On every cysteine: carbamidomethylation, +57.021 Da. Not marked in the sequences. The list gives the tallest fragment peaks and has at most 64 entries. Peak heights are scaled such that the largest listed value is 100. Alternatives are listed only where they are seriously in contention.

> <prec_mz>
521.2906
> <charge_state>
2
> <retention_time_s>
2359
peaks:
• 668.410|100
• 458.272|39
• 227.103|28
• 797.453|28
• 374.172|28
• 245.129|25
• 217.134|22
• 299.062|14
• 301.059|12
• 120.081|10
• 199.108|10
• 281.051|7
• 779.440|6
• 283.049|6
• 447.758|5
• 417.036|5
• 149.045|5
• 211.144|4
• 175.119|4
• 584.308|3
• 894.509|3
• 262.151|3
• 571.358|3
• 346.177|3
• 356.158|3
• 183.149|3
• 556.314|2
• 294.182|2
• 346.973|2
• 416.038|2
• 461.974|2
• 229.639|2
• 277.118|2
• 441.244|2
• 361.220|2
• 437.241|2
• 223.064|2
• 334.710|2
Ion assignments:
y1: 175.12
y2: 262.15
y3: 361.22
y4: 458.27
y4 2+: 229.64
y5: 571.36
y6: 668.41
y6 2+: 334.71
y7: 797.45
y8: 894.51
y8 2+: 447.76
b2: 245.13
b3: 374.17
b5: 584.31
y4-NH3: 441.24
y7-H2O: 779.44
b3-H2O: 356.16
a2: 217.13
a3: 346.18
a5: 556.31
internal PI-CO: 183.15
internal PQ[Deamidated]-CO: 199.11
internal PI: 211.14
internal PQ[Deamidated]: 227.10
internal PQ[Deamidated]PI: 437.24
imm. F: 120.08
Match: FPQ[Deamidated]PIPVSR (confident)
Modifications: deamidation on Q3 | Molecular formula: C49H76N12O13 | Intensity explained: 85% | Bond coverage: 8 of 8 | Organism: Homo sapiens | Measured neutral mass: 1040.567 Da | Residues whose order the peaks leave open: none

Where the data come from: Taxon: Homo sapiens. Enzyme used for proteolysis: trypsin. Which fragmentation method? HCD.